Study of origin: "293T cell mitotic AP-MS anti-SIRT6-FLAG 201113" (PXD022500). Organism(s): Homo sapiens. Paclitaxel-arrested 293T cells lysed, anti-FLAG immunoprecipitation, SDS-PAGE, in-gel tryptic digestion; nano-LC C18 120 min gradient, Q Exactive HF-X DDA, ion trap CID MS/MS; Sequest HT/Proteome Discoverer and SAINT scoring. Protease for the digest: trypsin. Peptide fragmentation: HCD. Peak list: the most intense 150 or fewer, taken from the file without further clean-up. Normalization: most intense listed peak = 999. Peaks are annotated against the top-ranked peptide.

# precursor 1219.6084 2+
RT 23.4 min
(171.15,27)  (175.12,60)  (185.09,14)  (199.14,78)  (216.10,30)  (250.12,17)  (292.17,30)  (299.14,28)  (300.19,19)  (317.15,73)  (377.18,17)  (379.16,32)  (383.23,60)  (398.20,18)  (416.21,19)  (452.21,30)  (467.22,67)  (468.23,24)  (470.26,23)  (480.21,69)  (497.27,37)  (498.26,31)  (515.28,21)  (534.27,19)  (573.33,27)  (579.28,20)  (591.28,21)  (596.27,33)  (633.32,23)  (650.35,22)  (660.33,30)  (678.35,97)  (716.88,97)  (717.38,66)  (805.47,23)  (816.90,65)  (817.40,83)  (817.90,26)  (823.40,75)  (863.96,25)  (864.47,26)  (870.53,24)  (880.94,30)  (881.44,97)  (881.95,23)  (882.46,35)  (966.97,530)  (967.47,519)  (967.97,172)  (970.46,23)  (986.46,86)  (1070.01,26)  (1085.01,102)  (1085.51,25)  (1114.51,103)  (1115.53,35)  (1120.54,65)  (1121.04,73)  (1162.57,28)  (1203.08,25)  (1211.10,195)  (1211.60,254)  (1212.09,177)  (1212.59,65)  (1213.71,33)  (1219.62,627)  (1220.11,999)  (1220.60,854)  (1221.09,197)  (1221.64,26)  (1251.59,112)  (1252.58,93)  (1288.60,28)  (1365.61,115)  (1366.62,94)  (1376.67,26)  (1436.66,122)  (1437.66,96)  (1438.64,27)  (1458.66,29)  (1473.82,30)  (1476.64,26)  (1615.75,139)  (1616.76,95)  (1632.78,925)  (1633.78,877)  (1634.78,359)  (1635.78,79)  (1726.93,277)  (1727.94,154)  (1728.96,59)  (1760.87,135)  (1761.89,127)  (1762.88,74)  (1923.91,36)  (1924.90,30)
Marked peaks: y1 (175.12), y3 (467.22), y4 (596.27), y6 (823.40), y7 (986.46), y8 (1114.51), y9 (1251.59), y10 (1365.61), y11 (1436.66), y13 (1632.78), y13^2 (816.90), y14 (1760.87), y14^2 (880.94), y15 (1923.91), y17^2 (1070.01), y18^2 (1120.54), b2 (199.14), b3 (300.19), b5 (515.28), b6 (678.35), y13-NH3 (1615.75), b4-H2O (383.23), b5-H2O (497.27), b5-NH3 (498.26), b6-H2O (660.33), a2 (171.15), parent-NH3^2 (1211.10), int(TN) (216.10), int(YK) (292.17), int(TTN-H2O) (299.14), int(TTN) (317.15), int(TNY) (379.16), int(VTTN) (416.21), int(TTNY) (480.21), y3+i (468.23), y13^2+i (817.40), y18^2+i (1121.04), parent-NH3^2+i (1211.60), parent-NH3^2+2i (1212.09), parent-NH3^2+3i (1212.59), y9+i (1252.58), y10+i (1366.62), y11+i (1437.66), y13-NH3+i (1616.76), y13+i (1633.78), y13+2i (1634.78), y13+3i (1635.78), y14+i (1761.89), y14+2i (1762.88), y15+i (1924.90)
Matches:
1. VVTTNYKPVANHQYNIEYER (very high)
Elemental formula: C109H164N30O34 | Monoisotopic mass: 2437.2026 Da | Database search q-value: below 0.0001 | Stretches of unproven order: T4-N5, P8-V9, N15-I16, Y18-E19